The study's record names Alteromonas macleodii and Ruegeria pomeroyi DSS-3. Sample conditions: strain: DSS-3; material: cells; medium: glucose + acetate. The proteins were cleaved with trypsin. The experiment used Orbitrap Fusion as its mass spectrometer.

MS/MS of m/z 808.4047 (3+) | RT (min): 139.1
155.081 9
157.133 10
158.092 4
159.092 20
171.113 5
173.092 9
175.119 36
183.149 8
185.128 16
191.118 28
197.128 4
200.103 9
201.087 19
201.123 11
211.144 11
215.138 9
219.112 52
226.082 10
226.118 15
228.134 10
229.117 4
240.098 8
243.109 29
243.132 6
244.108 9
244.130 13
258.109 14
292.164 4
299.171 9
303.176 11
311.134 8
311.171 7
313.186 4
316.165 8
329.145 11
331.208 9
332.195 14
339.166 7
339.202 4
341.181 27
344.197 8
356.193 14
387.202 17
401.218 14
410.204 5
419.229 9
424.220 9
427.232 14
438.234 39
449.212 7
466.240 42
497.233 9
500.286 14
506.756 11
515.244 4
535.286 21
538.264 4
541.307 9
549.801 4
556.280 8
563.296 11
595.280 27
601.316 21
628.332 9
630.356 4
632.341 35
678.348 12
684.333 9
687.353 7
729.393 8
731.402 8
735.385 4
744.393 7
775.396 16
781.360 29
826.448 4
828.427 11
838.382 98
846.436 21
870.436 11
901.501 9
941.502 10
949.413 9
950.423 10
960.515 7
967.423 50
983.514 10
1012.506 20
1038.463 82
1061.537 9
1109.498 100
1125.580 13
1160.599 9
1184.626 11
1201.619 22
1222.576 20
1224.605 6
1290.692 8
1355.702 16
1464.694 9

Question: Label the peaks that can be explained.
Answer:
- 175.119: y1
- 303.176: y2
- 466.240: y3
- 595.280: y4
- 781.360: y5
- 838.382: y6
- 967.423: y7
- 1038.463: y8
- 1109.498: y9
- 1222.576: y10
- 1464.694: y12
- 219.112: b2
- 332.195: b3
- 419.229: b4
- 775.396: b7
- 846.436: b8
- 1201.619: b11
- 158.092: y1-NH3
- 449.212: y3-NH3
- 949.413: y7-H2O
- 401.218: b4-H2O
- 500.286: b5-H2O
- 828.427: b8-H2O
- 941.502: b9-H2O
- 191.118: a2
- 157.133: int. AL-CO
- 185.128: int. AL
- 200.103: int. QA
- 201.123: int. LS
- 228.134: int. LN
- 229.117: int. VE
- 240.098: int. EQ-H2O
- 243.109: int. NQ
- 244.108: int. GW
- 258.109: int. EQ
- 299.171: int. ALN
- 311.134: int. EQA-H2O
- 313.186: int. QAL
- 329.145: int. EQA
- 356.193: int. LNQ
- 427.232: int. QALN
- 159.092: imm(W)
- 950.423: y7-H2O isotope

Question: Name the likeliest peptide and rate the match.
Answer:
- FALSVEQALNQLAAEGWEYQR (confidence 0.99)
Another precursor seems to contribute: AEDVRELAQLFTILPPPPPPPGA, 3+, precursor 809.11. Ions: b2 201.087, y3 244.130, y4 341.181, y5 438.234, y6 535.286, y7 632.341, y8 729.393, y9 826.448, b9 1012.506, b10 1125.580